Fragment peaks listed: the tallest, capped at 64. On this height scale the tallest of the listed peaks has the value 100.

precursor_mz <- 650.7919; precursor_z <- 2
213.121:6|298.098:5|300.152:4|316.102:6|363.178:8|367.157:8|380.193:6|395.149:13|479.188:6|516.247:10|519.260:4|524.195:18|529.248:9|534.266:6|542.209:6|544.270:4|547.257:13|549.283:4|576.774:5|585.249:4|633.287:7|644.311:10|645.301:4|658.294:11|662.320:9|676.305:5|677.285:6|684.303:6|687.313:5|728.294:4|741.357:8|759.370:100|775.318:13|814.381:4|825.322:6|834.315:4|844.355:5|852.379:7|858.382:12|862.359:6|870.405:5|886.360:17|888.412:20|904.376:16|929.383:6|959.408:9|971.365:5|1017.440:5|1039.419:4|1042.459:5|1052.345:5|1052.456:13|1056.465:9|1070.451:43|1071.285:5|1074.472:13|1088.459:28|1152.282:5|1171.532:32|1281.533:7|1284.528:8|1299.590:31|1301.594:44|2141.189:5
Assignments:
ion	m/z
y2+ +PP	213.121
y3+ +S	300.152
y5+ +HP	534.266
y6+ +Q	662.320
y7+ +P	759.370
y7++	380.193
y8+ +E	888.412
y9+ +E	1017.440
y10+ +G	1074.472
y11+ +P	1171.532
b5+	542.209
b8+ +PQH	904.376
b10+ +PS	1088.459
y5-H2O+	516.247
y6-H2O+	644.311
y6-NH3+	645.301
y7-H2O+	741.357
y8-H2O+	870.405
y10-H2O+	1056.465
b4-H2O+	395.149
b5-H2O+	524.195
b8-H2O+	886.360
b10-H2O+	1070.451
int(PQH)	363.178
int(PQHPS)	547.257
Likeliest peptide: EPGEEPQHPSPP - 0.99
Chemical formula: C56H81N15O21; Calculated monoisotopic mass: 1299.5731 Da; Error: -3.0 ppm; Cleavages seen: 10 of 11; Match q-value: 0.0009; Protein match: Protein phosphatase 1 regulatory subunit 1B (Ppp1r1b, Q60829); Location: 183-194; Species: Mus musculus; Measured neutral mass: 1299.569 Da; Stretches of unproven order: none

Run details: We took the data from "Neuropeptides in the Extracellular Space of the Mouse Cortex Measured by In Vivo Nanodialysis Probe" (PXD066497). Taxonomy: Mus musculus. Enzyme: none (no digestion step). For these measurements the instrument was timsTOF Pro.